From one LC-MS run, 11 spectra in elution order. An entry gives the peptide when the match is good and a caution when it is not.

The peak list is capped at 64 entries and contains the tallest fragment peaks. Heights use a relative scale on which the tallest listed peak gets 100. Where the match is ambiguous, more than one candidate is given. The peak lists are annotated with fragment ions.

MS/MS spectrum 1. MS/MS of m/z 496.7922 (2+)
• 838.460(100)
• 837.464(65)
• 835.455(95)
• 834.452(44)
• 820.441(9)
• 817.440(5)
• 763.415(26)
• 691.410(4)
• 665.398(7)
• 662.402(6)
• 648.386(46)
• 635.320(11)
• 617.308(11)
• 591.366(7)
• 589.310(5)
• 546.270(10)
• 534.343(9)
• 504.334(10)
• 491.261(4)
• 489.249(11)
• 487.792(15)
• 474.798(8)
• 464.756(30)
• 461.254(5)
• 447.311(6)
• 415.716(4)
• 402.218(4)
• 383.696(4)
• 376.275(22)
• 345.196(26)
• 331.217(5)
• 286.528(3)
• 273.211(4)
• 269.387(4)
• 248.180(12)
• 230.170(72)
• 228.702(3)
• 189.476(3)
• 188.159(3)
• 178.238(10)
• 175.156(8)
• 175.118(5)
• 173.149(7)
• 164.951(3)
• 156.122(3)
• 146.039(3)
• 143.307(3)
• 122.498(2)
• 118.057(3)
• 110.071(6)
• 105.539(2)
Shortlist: unidentified

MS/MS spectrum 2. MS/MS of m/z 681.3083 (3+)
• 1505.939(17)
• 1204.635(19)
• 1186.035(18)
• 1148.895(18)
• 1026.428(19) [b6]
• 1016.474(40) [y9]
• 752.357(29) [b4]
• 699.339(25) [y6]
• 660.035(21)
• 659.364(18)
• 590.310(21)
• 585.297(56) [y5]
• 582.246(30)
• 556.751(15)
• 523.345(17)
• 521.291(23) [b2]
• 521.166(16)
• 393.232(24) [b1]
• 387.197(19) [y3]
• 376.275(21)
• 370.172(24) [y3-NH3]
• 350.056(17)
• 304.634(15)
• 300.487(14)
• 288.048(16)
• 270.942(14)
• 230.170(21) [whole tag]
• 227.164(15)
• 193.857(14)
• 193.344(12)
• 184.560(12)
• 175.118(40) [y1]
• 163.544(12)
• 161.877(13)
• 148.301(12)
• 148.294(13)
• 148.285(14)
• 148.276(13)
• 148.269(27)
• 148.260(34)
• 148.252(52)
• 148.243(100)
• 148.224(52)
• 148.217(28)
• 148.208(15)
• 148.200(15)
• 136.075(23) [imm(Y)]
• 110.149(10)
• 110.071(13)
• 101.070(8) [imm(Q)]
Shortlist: {"[TMT6plex]-YQC[Carbamidomethyl]AC[Carbamidomethyl]NPGYNPTPDR": "confident"}

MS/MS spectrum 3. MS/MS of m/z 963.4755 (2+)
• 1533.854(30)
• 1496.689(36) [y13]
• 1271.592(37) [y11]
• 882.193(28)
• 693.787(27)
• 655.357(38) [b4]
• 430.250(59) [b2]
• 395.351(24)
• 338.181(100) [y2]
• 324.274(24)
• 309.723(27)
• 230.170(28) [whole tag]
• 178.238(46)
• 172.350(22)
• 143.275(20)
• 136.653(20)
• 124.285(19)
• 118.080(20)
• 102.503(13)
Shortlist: {"[TMT6plex]-AEPQPTYSVEAADYR": "possible"}

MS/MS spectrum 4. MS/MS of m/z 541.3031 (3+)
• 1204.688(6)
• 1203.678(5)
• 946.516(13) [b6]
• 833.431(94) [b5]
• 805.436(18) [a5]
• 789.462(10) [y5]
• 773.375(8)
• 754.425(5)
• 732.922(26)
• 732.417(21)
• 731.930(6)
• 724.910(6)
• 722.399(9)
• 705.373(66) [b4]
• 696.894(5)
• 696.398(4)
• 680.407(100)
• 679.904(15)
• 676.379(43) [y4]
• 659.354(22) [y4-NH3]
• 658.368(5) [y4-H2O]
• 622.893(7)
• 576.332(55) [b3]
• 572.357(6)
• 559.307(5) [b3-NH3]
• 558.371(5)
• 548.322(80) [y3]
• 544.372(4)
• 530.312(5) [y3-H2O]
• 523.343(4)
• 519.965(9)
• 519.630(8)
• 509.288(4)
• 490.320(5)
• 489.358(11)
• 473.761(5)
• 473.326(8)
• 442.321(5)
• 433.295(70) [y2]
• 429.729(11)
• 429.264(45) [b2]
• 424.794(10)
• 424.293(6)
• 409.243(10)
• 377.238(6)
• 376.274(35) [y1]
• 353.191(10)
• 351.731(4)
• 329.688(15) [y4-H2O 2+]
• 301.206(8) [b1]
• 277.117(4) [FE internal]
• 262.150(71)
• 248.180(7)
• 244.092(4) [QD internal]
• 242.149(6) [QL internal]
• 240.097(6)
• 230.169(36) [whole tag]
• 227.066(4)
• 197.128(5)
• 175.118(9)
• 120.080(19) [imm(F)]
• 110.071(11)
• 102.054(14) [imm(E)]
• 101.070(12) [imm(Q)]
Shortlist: {"[TMT6plex]-AQFEQLQDGK[TMT6plex]": "confident"}

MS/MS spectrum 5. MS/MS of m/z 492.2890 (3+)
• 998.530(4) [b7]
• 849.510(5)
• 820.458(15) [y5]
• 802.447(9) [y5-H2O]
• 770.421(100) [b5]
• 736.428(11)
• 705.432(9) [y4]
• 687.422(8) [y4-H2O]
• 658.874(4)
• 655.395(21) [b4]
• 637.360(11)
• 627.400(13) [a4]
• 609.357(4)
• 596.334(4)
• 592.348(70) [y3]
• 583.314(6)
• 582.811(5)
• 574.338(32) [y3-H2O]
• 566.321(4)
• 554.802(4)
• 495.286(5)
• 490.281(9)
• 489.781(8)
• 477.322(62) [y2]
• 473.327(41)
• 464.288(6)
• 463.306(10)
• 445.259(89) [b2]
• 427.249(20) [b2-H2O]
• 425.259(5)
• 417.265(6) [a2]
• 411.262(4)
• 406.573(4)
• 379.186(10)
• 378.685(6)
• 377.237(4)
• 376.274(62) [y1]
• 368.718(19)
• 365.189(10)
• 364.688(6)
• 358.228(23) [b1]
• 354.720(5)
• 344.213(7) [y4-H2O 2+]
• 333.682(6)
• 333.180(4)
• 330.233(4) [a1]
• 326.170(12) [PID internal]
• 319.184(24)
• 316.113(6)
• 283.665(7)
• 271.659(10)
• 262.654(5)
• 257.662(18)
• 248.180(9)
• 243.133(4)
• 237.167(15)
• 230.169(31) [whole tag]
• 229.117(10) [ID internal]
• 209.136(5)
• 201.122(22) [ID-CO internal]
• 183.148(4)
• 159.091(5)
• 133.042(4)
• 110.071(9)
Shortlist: {"[TMT6plex]-QSPIDIDTK[TMT6plex]": "confident"}

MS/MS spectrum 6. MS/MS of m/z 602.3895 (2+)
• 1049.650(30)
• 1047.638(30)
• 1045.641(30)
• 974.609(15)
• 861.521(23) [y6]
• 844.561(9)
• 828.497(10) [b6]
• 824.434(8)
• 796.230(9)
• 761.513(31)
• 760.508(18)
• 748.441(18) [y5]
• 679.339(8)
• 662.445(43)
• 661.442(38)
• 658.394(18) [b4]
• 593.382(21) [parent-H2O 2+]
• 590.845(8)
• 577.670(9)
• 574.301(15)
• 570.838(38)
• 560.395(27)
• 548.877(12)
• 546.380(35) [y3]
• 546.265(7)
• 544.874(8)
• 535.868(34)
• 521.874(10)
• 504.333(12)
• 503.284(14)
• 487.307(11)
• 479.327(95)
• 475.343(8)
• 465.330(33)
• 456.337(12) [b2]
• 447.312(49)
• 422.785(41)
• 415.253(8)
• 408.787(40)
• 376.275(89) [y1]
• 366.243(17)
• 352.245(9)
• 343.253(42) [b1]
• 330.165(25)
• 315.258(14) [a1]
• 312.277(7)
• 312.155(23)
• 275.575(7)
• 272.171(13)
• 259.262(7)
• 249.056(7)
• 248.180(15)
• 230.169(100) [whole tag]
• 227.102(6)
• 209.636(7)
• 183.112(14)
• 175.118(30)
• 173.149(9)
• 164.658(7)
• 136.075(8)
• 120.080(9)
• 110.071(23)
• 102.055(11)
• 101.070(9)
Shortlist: {"[TMT6plex]-IISDGLK[TMT6plex]": "likely"}

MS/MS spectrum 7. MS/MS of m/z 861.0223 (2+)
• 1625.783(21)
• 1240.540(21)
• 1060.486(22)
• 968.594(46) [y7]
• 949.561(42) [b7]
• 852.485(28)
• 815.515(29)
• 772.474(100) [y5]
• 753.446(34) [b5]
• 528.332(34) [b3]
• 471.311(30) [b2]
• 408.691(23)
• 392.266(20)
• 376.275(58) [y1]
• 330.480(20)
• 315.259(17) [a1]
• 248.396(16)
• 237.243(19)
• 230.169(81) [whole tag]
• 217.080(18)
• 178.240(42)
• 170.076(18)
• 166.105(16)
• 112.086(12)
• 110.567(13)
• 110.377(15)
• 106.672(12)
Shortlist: {"[TMT6plex]-IQGPQPVPGEIK[TMT6plex]": "probable"}

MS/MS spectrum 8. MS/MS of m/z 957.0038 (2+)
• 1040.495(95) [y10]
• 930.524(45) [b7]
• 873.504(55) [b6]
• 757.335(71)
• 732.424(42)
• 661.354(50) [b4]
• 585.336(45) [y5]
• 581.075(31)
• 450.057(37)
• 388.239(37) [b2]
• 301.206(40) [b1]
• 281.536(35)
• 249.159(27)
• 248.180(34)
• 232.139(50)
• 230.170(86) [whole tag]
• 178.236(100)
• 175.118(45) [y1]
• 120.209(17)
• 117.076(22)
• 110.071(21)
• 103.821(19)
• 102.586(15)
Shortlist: {"[TMT6plex]-ASLC[Carbamidomethyl]VLGPGDEAPLER": "probable"}

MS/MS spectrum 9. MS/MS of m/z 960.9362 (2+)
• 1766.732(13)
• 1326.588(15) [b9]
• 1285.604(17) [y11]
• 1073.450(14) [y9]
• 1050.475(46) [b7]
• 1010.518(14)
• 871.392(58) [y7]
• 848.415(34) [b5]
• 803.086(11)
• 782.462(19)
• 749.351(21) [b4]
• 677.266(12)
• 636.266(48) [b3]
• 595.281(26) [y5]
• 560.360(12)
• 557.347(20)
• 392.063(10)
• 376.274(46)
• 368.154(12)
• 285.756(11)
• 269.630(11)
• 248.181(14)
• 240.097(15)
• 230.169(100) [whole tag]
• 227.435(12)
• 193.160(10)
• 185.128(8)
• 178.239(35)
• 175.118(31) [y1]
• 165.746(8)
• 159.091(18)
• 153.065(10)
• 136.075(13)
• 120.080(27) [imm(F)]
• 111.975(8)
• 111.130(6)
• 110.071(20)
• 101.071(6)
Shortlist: {"[TMT6plex]-MC[Carbamidomethyl]DLVSDFEGFSER": "probable"}

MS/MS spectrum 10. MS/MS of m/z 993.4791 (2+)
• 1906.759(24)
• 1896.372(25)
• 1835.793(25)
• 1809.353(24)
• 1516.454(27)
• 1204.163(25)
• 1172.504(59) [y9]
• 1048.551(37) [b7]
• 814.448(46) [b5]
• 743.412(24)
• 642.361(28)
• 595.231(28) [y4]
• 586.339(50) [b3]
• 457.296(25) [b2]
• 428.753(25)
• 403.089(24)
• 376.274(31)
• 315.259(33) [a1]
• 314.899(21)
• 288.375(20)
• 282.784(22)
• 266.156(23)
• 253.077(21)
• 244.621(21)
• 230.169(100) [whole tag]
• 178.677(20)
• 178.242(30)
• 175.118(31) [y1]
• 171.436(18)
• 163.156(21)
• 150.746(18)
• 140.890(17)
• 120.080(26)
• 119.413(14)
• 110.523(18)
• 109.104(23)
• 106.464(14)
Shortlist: {"[TMT6plex]-LNEIDAYLTEC[Carbamidomethyl]MER": "probable"}

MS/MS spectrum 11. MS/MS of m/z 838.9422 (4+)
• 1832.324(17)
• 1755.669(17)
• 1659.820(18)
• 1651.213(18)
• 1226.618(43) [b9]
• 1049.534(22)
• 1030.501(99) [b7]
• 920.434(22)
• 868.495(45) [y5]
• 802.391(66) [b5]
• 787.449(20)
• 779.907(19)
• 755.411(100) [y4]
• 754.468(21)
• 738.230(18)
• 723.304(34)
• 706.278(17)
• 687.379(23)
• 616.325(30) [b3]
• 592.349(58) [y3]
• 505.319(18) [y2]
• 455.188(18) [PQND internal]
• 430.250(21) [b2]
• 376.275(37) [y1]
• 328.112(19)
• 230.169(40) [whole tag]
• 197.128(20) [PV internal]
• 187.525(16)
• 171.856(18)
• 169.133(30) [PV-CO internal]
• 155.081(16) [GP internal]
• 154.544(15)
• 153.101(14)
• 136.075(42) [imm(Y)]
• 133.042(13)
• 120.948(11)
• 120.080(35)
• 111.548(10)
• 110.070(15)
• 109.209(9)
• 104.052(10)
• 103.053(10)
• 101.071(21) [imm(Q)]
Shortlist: {"[TMT6plex]-AEWADIDPVPQNDGPNPVVQIIYSEK[TMT6plex]": "probable"}

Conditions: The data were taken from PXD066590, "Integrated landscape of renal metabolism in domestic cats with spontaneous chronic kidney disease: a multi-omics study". Sample: Felis catus. The sample: material: kidney cortex. Digest: trypsin. Measurements were performed with Orbitrap Fusion Lumos as the instrument.